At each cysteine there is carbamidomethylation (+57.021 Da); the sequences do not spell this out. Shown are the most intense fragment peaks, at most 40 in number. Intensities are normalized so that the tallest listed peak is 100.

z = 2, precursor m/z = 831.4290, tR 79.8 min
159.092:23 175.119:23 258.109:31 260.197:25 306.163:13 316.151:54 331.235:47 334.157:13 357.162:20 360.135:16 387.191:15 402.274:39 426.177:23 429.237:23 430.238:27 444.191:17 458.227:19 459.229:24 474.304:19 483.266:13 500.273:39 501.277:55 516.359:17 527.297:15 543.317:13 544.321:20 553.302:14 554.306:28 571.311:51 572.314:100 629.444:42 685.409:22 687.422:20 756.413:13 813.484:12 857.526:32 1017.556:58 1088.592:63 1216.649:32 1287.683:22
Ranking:
1. LTCAQACGINVSVLR	0.99
Mods: only the fixed ones
Mass error: +2.7 ppm
Cleavages seen: 8 of 14
Taxon: Bombyx mori
Precursor neutral mass: 1660.843 Da
Peak annotations:
159.092 23 none
175.119 23 y1
258.109 31 none
260.197 25 none
306.163 13 none
316.151 54 none
331.235 47 none
334.157 13 none
357.162 20 b3-H2O
360.135 16 CAQ internal
387.191 15 none
402.274 39 none
426.177 23 none
429.237 23 none
430.238 27 none
444.191 17 none
458.227 19 none
459.229 24 none
474.304 19 y4
483.266 13 none
500.273 39 y9-H2O 2+
501.277 55 none
516.359 17 none
527.297 15 none
543.317 13 none
544.321 20 none
553.302 14 none
554.306 28 none
571.311 51 none
572.314 100 none
629.444 42 none
685.409 22 none
687.422 20 y6
756.413 13 none
813.484 12 none
857.526 32 y8
1017.556 58 y9
1088.592 63 y10
1216.649 32 y11
1287.683 22 y12

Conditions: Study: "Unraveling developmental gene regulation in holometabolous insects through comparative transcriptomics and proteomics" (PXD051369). Sample origin: Bombyx mori. The sample: material: whole animal; time: pupa, day 3 post-pupation; stage: pupa. Cleaved with trypsin. Mass spectrometer Orbitrap Exploris 480, fragmentation HCD.